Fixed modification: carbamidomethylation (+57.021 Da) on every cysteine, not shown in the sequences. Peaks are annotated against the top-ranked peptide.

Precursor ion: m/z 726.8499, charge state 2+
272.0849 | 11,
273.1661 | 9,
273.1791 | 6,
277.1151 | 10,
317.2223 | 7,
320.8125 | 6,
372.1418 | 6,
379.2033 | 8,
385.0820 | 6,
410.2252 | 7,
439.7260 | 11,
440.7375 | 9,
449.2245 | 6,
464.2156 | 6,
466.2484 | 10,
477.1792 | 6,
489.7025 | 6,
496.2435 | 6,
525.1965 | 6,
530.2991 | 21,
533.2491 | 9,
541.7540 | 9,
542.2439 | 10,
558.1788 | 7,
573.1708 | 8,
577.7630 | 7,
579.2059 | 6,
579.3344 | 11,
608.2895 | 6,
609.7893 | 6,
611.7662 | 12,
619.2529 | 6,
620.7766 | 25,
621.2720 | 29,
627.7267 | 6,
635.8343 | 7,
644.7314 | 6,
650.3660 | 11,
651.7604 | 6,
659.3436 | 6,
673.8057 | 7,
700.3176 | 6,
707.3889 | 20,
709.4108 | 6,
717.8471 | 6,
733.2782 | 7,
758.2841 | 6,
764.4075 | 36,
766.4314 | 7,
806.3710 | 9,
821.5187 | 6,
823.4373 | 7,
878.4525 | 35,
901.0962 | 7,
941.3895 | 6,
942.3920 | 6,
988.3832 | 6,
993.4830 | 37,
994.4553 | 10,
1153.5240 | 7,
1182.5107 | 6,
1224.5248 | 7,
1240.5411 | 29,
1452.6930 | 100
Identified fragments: 466.2484 y4 | 579.3344 y5 +L | 650.3660 y6 +A | 707.3889 y7 +G | 764.4075 y8 +G | 878.4525 y10 +GG | 439.7260 y10++ | 993.4830 y11 +D | 1153.5240 y12 +C | 1240.5411 y13 +S | 620.7766 y13++ | 449.2245 y4-NH3 | 611.7662 y13-H2O++ | 717.8471 precursor-H2O++ | 1452.6930 precursor | 379.2033 int ALGH
Proposed peptides: {"VISCDGGGGALGHPR": "99%"}
PTMs: only the fixed ones | Error: -6.0 ppm | Intensity explained: 50% | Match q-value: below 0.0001 | Protein: NADH dehydrogenase [ubiquinone] iron-sulfur protein 6, mitochondrial (NDUFS6, P23934) | Position in protein: 84-98 | Residues whose order the peaks leave open: V1-I2, G12-R15

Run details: The sample comes from Bos taurus. Proteins were subjected to digestion with trypsin. Data acquired on timsTOF Pro.